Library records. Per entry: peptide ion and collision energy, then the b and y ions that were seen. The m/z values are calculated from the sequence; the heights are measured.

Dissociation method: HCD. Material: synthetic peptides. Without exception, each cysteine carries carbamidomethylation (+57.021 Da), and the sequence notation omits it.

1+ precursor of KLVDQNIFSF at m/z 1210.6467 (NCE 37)
<pre>
166.086 [15] y1
242.186 [36] b2
341.255 [100] b3
456.282 [69] b4
584.340 [58] b5
698.383 [48] b6
811.467 [18] b7
</pre>

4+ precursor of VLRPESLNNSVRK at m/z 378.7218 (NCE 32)
<pre>
147.113 [18] y1
213.160 [5] b2
245.161 [11] y4^2
298.182 [2] b5^2
302.182 [13] y5^2
303.214 [18] y2
341.698 [4] b6^2
359.204 [14] y6^2
369.261 [7] b3
402.282 [48] y3
415.746 [5] y7^2
433.909 [6] y11^3
459.262 [6] y8^2
471.604 [20] y12^3
489.314 [92] y4
595.356 [6] b5
603.357 [100] y5
682.388 [19] b6
717.400 [81] y6
795.472 [5] b7
830.484 [3] y7
909.515 [5] b8
917.516 [4] y8
</pre>

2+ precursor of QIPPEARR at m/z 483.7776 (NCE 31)
<pre>
175.119 [12] y1
242.150 [8] b2
314.680 [3] y5^2
363.206 [100] y6^2
402.257 [3] y3
419.748 [4] y7^2
628.353 [10] y5
725.405 [48] y6
</pre>

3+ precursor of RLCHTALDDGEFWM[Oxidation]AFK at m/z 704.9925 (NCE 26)
<pre>
147.113 [23] y1
284.145 [7] b4^2
294.181 [19] y2
334.668 [52] b5^2
365.218 [9] y3
370.187 [100] b6^2
426.729 [45] b7^2
484.243 [68] b8^2
512.254 [7] y4
541.756 [57] b9^2
567.282 [33] b4
570.267 [41] b10^2
634.788 [65] b11^2
698.333 [34] y5
708.322 [32] b12^2
739.367 [18] b6
801.362 [9] b13^2
845.401 [45] y6
852.451 [8] b7
874.880 [11] b14^2
910.398 [11] b15^2
967.478 [9] b8
974.444 [9] y7
1031.466 [30] y8
1082.505 [7] b9
1146.492 [21] y9
1261.519 [37] y10
1268.569 [9] b11
1374.604 [17] y11
</pre>

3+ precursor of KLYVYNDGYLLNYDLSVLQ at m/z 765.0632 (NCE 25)
<pre>
147.076 [100] y1
242.186 [3] b2
260.160 [46] y2
359.229 [2] y3
405.250 [2] b3
446.261 [4] y4
477.240 [3] b8^2
504.318 [7] b4
558.772 [3] b9^2
615.314 [9] b10^2
667.381 [2] b5
671.856 [6] b11^2
728.877 [6] b12^2
810.409 [4] b13^2
837.435 [4] y7
867.922 [9] b14^2
896.451 [3] b7
924.464 [3] b15^2
951.478 [7] y8
953.473 [5] b8
967.980 [3] b16^2
1017.515 [5] b17^2
1074.057 [11] b18^2
1116.536 [16] b9
1229.620 [11] b10
1342.704 [5] b11
</pre>

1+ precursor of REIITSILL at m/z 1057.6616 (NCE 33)
<pre>
245.186 [8] y2
286.151 [45] b2
399.235 [24] b3
512.319 [34] b4
613.367 [32] b5
700.399 [47] b6
813.483 [66] b7
926.567 [100] b8
</pre>

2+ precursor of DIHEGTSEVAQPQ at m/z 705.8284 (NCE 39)
<pre>
147.076 [36] y1
229.118 [1] b2
244.129 [100] y2
366.177 [24] b3
372.188 [1] y3
435.185 [1] b8^2
495.220 [12] b4
552.241 [5] b5
653.289 [6] b6
740.321 [4] b7
869.364 [10] b8
968.432 [5] b9
1039.469 [3] b10
1167.528 [1] b11
</pre>

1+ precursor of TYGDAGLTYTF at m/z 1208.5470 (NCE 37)
<pre>
166.086 [15] y1
265.118 [100] b2
267.134 [31] y2
322.140 [27] b3
437.167 [34] b4
508.204 [6] b5
565.225 [8] b6
678.309 [5] b7
</pre>

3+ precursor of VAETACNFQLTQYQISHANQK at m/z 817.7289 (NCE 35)
<pre>
147.113 [30] y1
171.113 [100] b2
195.111 [23] y3^2
300.155 [34] b3
389.214 [39] y3
460.251 [35] y4
597.310 [38] y5
659.331 [18] y11^2
684.342 [80] y6
715.873 [17] y12^2
797.426 [43] y7
853.436 [27] y14^2
910.458 [17] y15^2
925.485 [35] y8
990.473 [18] y16^2
1088.548 [57] y9
1216.607 [31] y10
1317.655 [45] y11
1430.739 [25] y12
</pre>

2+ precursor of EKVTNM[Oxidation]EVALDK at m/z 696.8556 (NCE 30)
<pre>
147.113 [40] y1
258.145 [28] b2
262.140 [69] y2
357.213 [82] b3
375.224 [28] y3
446.261 [53] y4
458.261 [11] b4
468.229 [4] y8^2
509.747 [3] b9^2
545.329 [15] y5
568.287 [3] y10^2
632.334 [29] y11^2
674.372 [17] y6
821.407 [14] y7
848.382 [5] b7
935.450 [34] y8
947.450 [9] b8
1018.487 [17] b9
1036.498 [100] y9
1131.571 [12] b10
1135.566 [82] y10
1246.598 [12] b11
</pre>

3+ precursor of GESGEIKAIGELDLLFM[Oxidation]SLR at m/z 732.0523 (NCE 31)
<pre>
175.119 [8] y1
187.071 [8] b2
274.103 [3] b3
288.203 [5] y2
335.173 [12] y5^2
375.235 [15] y3
386.695 [1] b8^2
391.715 [9] y6^2
443.237 [1] b9^2
448.257 [5] y7^2
460.167 [2] b5
471.748 [1] b10^2
505.771 [1] y8^2
522.270 [33] y4
536.269 [13] b11^2
562.313 [1] y9^2
573.251 [4] b6
592.812 [5] b12^2
650.325 [63] b13^2
669.339 [100] y5
701.346 [5] b7
706.867 [9] b14^2
763.409 [2] b15^2
772.384 [19] b8
782.423 [55] y6
811.453 [2] y14^2
885.468 [22] b9
895.507 [19] y7
942.489 [5] b10
1010.519 [28] b19^2
1010.534 [28] y8
1071.532 [21] b11
1123.618 [5] y9
1184.616 [4] b12
1252.661 [1] y10
1299.643 [25] b13
1309.682 [6] y11
1412.727 [8] b14
1422.766 [1] y12
1493.803 [1] y13
1525.811 [2] b15
</pre>

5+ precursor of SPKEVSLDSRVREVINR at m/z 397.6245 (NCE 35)
<pre>
157.097 [7] b3^2
175.119 [15] y1
185.092 [3] b2
201.627 [1] y3^2
221.618 [1] b4^2
271.153 [1] b5^2
289.162 [5] y2
313.187 [5] b3
347.881 [1] y8^3
376.891 [100] y9^3
393.733 [2] y6^2
400.219 [1] b11^3
402.246 [8] y3
415.234 [13] y10^3
442.230 [14] b4
452.928 [16] y11^3
481.939 [53] y12^3
501.314 [5] y4
514.962 [9] y13^3
521.317 [1] y8^2
541.298 [3] b5
557.976 [14] y14^3
564.833 [6] y9^2
600.674 [9] y15^3
622.347 [2] y10^2
628.330 [2] b6
630.357 [4] y5
678.889 [1] y11^2
722.405 [1] y12^2
771.939 [1] y13^2
</pre>

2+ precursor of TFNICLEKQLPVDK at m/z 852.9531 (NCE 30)
<pre>
147.113 [20] y1
249.123 [27] b2
262.140 [32] y2
361.208 [15] y3
363.166 [46] b3
458.261 [100] y4
476.250 [8] b4
571.345 [16] y5
615.332 [14] y10^2
636.281 [9] b5
671.874 [12] y11^2
699.404 [9] y6
728.895 [27] y12^2
779.900 [6] b13^2
802.429 [7] y13^2
827.499 [17] y7
956.541 [16] y8
1069.625 [22] y9
1134.561 [21] b9
1229.656 [56] y10
1247.645 [31] b10
1342.740 [14] y11
1456.783 [11] y12
</pre>

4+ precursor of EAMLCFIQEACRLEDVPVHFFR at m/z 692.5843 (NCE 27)
<pre>
175.119 [2] y1
201.087 [32] b2
303.661 [7] y4^2
332.127 [28] b3
401.722 [32] y6^2
445.212 [6] b4
451.256 [59] y7^2
469.256 [6] y3
472.258 [3] y11^3
508.769 [3] y8^2
525.601 [4] y12^3
549.280 [3] y13^3
592.295 [9] y14^3
605.242 [2] b5
606.315 [10] y4
634.981 [24] y15^3
672.676 [29] y16^3
705.383 [4] y5
707.883 [2] y11^2
721.698 [58] y17^3
752.311 [3] b6
775.042 [100] y18^3
787.898 [4] y12^2
802.436 [34] y6
812.737 [29] y19^3
823.417 [13] y13^2
856.417 [11] y20^3
887.938 [14] y14^2
901.504 [4] y7
951.968 [32] y15^2
1008.510 [18] y16^2
1016.531 [5] y8
1082.044 [10] y17^2
1162.059 [4] y18^2
</pre>